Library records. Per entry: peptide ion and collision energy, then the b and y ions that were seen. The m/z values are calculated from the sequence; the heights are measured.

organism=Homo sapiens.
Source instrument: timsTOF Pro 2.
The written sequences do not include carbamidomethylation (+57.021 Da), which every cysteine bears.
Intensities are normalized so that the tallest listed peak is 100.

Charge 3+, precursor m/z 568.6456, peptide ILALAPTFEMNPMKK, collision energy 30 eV
275.208 / 70 = y2
298.213 / 54 = b3
406.248 / 16 = y3
482.334 / 47 = b5
503.301 / 42 = y4
512.751 / 52 = y8^2
563.275 / 29 = y9^2
611.802 / 88 = y10^2
617.344 / 69 = y5
647.320 / 100 = y11^2
703.862 / 48 = y12^2
739.381 / 83 = y13^2
748.384 / 27 = y6
795.923 / 61 = y14^2
877.427 / 28 = y7
1024.495 / 28 = y8
1125.543 / 8 = y9
1222.596 / 32 = y10
1293.633 / 8 = y11

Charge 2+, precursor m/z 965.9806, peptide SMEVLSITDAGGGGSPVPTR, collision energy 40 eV
348.122 / 32 = b3
373.219 / 42 = y3
447.191 / 68 = b4
560.275 / 47 = b5
569.341 / 58 = y5
647.307 / 36 = b6
656.373 / 28 = y6
713.394 / 16 = y7
760.391 / 38 = b7
770.416 / 7 = y8
827.437 / 43 = y9
884.458 / 25 = y10
955.496 / 19 = y11
976.466 / 35 = b9
1047.503 / 16 = b10
1070.522 / 28 = y12
1161.546 / 16 = b12
1171.570 / 100 = y13
1218.567 / 7 = b13
1284.654 / 47 = y14
1362.621 / 31 = b15
1371.686 / 7 = y15
1558.742 / 22 = b17

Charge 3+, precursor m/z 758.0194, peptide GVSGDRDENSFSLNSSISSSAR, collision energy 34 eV
301.151 / 29 = b4
333.188 / 12 = y3
397.704 / 36 = y8^2
416.178 / 30 = b5
420.220 / 19 = y4
454.725 / 26 = y9^2
465.699 / 27 = b9^2
507.252 / 48 = y5
509.215 / 25 = b10^2
511.267 / 31 = y10^2
554.783 / 30 = y11^2
572.279 / 20 = b6
582.749 / 27 = b11^2
620.336 / 48 = y6
626.265 / 33 = b12^2
628.318 / 29 = y12^2
671.833 / 29 = y13^2
682.807 / 30 = b13^2
687.306 / 10 = b7
707.368 / 51 = y7
739.829 / 41 = b14^2
783.345 / 30 = b15^2
794.400 / 52 = y8
816.348 / 34 = b8
826.861 / 22 = b16^2
883.403 / 36 = b17^2
908.443 / 100 = y9
926.919 / 27 = b18^2
930.391 / 19 = b9
1013.951 / 25 = b20^2
1014.964 / 13 = y19^2
1017.423 / 39 = b10
1021.527 / 25 = y10
1058.480 / 28 = y20^2
1108.559 / 29 = y11
1164.492 / 19 = b11
1251.524 / 12 = b12
1255.628 / 22 = y12
1364.608 / 24 = b13

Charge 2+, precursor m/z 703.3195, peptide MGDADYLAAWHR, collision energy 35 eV
304.096 / 37 = b3
312.178 / 29 = y2
375.133 / 9 = b4
490.160 / 21 = b5
498.257 / 36 = y3
569.294 / 62 = y4
640.331 / 97 = y5
653.224 / 40 = b6
753.415 / 100 = y6
766.308 / 27 = b7
837.345 / 30 = b8
908.382 / 13 = b9
916.479 / 35 = y7
1031.506 / 35 = y8
1094.461 / 5 = b10
1102.543 / 10 = y9
1217.570 / 10 = y10
1274.591 / 4 = y11

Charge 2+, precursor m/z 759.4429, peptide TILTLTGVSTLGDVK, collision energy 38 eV
215.139 / 34 = b2
246.181 / 16 = y2
328.223 / 19 = b3
361.208 / 10 = y3
418.230 / 19 = y4
429.271 / 13 = b4
531.314 / 14 = y5
542.355 / 27 = b5
632.361 / 25 = y6
643.403 / 14 = b6
700.424 / 14 = b7
719.393 / 50 = y7
799.492 / 5 = b8
818.462 / 11 = y8
875.483 / 77 = y9
886.524 / 6 = b9
976.531 / 100 = y10
1089.615 / 27 = y11
1190.663 / 19 = y12
1303.747 / 9 = y13

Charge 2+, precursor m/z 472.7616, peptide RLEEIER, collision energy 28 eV
399.235 / 23 = b3
417.246 / 31 = y3
528.278 / 100 = b4
546.288 / 34 = y4
641.362 / 39 = b5
675.331 / 99 = y5
770.404 / 54 = b6
788.415 / 82 = y6

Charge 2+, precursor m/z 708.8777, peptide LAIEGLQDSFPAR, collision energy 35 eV
246.156 / 23 = y2
298.213 / 35 = b3
343.209 / 53 = y3
427.255 / 35 = b4
484.277 / 38 = b5
490.277 / 63 = y4
577.309 / 46 = y5
597.361 / 40 = b6
692.336 / 54 = y6
725.419 / 38 = b7
820.395 / 96 = y7
840.446 / 27 = b8
927.478 / 29 = b9
933.479 / 45 = y8
990.500 / 100 = y9
1074.547 / 10 = b10
1119.543 / 80 = y10
1171.599 / 19 = b11
1232.627 / 13 = y11
1303.664 / 6 = y12

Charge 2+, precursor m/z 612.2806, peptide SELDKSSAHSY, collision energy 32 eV
217.082 / 35 = b2
269.113 / 27 = y2
330.166 / 32 = b3
406.172 / 37 = y3
445.193 / 12 = b4
477.209 / 20 = y4
564.241 / 21 = y5
573.288 / 27 = b5
651.273 / 85 = y6
660.320 / 27 = b6
747.352 / 44 = b7
779.368 / 63 = y7
818.389 / 100 = b8
894.395 / 77 = y8
955.448 / 28 = b9
1007.479 / 59 = y9
1136.522 / 7 = y10

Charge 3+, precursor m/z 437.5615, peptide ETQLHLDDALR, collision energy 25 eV
359.240 / 49 = y3
420.222 / 87 = y7^2
474.267 / 58 = y4
476.764 / 90 = y8^2
540.793 / 61 = y9^2
589.294 / 44 = y5
591.317 / 100 = y10^2
702.378 / 81 = y6
839.437 / 75 = y7
952.521 / 39 = y8

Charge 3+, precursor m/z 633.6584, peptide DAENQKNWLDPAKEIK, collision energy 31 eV
260.197 / 19 = y2
316.114 / 22 = b3
343.216 / 28 = y6^2
389.239 / 20 = y3
400.729 / 20 = y7^2
430.157 / 14 = b4
457.271 / 20 = y8^2
493.720 / 24 = b8^2
517.334 / 8 = y4
550.262 / 23 = b9^2
558.215 / 17 = b5
588.372 / 3 = y5
607.332 / 32 = y10^2
607.775 / 18 = b10^2
656.302 / 19 = b11^2
671.380 / 19 = y11^2
685.424 / 100 = y6
686.310 / 19 = b6
735.409 / 16 = y12^2
755.868 / 6 = b13^2
792.431 / 51 = y13^2
800.353 / 83 = b7
800.451 / 43 = y7
820.389 / 49 = b14^2
856.952 / 19 = y14^2
876.931 / 19 = b15^2
913.535 / 16 = y8
986.433 / 13 = b8
1099.517 / 12 = b9
1213.658 / 18 = y10
1214.544 / 6 = b10

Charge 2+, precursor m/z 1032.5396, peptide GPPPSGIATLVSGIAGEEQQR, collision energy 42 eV
303.178 / 83 = y2
431.236 / 10 = y3
560.279 / 22 = y4
606.325 / 74 = b7
677.362 / 10 = b8
689.321 / 83 = y5
746.343 / 40 = y6
778.409 / 79 = b9
817.380 / 100 = y7
987.485 / 12 = y9
990.562 / 16 = b11
1074.517 / 30 = y10
1077.594 / 44 = b12
1134.615 / 27 = b13
1173.586 / 50 = y11

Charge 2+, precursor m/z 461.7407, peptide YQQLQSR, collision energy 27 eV
262.151 / 25 = y2
292.129 / 19 = b2
390.210 / 95 = y3
420.188 / 31 = b3
503.294 / 56 = y4
631.352 / 100 = y5
661.330 / 39 = b5
748.362 / 18 = b6
759.411 / 70 = y6

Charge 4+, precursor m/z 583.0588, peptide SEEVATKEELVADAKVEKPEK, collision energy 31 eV
217.082 / 87 = b2
276.155 / 26 = y2
346.124 / 70 = b3
365.211 / 20 = y6^2
373.208 / 33 = y3
445.193 / 27 = b4
464.777 / 71 = y8^2
501.303 / 38 = y4
502.233 / 10 = b9^2
516.230 / 17 = b5
522.290 / 34 = y9^2
557.809 / 100 = y10^2
558.775 / 33 = b10^2
607.343 / 79 = y11^2
630.346 / 51 = y5
663.885 / 43 = y12^2
701.341 / 4 = b13^2
728.406 / 79 = y13^2
729.414 / 44 = y6
745.373 / 33 = b7
792.928 / 47 = y14^2
856.975 / 49 = y15^2
857.509 / 35 = y7
874.415 / 9 = b8
907.499 / 36 = y16^2
928.546 / 21 = y8
943.017 / 41 = y17^2
992.552 / 11 = y18^2
1003.458 / 15 = b9
1027.536 / 36 = b19^2
1043.573 / 9 = y9
1114.610 / 21 = y10
1116.542 / 15 = b10
1213.679 / 11 = y11